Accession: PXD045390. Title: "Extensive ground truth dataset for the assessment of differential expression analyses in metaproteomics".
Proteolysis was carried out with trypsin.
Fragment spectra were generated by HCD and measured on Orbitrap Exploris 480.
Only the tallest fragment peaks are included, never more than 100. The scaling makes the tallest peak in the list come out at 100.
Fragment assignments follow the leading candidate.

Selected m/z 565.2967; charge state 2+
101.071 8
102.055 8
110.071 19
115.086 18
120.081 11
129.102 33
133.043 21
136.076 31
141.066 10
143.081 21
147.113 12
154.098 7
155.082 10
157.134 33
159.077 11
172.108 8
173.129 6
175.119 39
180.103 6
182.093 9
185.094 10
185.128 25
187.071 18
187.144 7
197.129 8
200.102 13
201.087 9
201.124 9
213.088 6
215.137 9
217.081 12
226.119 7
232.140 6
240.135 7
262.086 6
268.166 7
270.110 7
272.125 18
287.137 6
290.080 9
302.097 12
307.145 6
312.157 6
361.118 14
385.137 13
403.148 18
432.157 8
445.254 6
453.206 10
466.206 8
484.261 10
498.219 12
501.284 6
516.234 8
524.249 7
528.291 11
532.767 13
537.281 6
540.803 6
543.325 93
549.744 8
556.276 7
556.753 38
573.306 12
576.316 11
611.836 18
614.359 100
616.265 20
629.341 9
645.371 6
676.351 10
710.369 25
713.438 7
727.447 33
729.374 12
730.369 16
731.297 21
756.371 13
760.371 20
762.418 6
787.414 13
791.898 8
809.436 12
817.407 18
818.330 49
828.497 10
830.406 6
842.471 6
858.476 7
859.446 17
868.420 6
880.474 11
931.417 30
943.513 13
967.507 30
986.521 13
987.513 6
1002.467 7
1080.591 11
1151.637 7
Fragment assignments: 175.12 -> y1 +R, 543.33 -> y5, 614.36 -> y6 +A, 727.45 -> y7 +L, 828.50 -> y8 +T, 943.51 -> y9 +D, 187.07 -> b2 +AD, 302.10 -> b3 +D, 403.15 -> b4 +T, 516.23 -> b5 +L, 385.14 -> b4-H2O, 498.22 -> b5-H2O, 159.08 -> a2, 268.17 -> internal APV
Candidate: ADDTLAPVTAR - high
Modified residues: none
Chemical formula: C47H80N14O18
Monoisotopic mass: 1128.5775 Da
Error: +1.2 ppm
Backbone bonds with an ion: 6 of 10
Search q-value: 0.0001
Precursor neutral mass: 1128.579 Da
Order not shown by the fragments: A1-D2, P7-A10
Probable co-eluting peptide: IAC[+57.0215]EAALSAVHQAQAR/3 at m/z 565.96, with 185.13 -> b2, 445.25 -> y4, 573.31 -> y5, 710.37 -> y6, 809.44 -> y7, 880.47 -> y8, 967.51 -> y9, 1080.59 -> y10